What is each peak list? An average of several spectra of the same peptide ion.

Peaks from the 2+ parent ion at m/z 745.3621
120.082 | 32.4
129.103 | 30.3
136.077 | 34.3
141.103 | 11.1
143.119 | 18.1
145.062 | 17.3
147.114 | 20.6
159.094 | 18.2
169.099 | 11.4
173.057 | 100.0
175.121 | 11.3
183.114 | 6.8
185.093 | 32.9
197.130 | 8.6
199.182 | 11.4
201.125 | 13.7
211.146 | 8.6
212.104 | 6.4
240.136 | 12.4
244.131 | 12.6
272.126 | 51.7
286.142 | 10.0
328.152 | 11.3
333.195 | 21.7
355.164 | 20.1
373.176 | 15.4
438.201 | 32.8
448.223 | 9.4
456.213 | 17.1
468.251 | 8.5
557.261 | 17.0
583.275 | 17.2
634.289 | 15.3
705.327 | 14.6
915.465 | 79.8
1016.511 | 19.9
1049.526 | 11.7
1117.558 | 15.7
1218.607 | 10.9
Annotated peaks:
147.114 y1
333.195 y2
448.223 y3
634.289 y5
705.327 y6
915.465 y8
1016.511 y9
1117.558 y10
1218.607 y11
173.057 b1
272.126 b2
373.176 b3
129.103 y1-H2O
355.164 b3-H2O
456.213 b4-H2O
557.261 b5-H2O
145.062 a1
244.131 a2
183.114 VT-H2O internal
201.125 VT internal
211.146 PL internal
468.251 PLAAD internal
583.275 PLAADD internal
159.094 imm(W)
Candidates: {"[+43.0058]-EVTTTPLAADDWK": "99%"}
Chemical formula: C65H100N16O24
Share of listed intensity explained: 69%
Cleavages seen: 10 of 12
Protein match: Adenylosuccinate synthetase (purA, P0A7D4)
Residues whose order the peaks leave open: P6-L7, A9-D10

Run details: The sample is from Escherichia coli. Peptides were fragmented with HCD.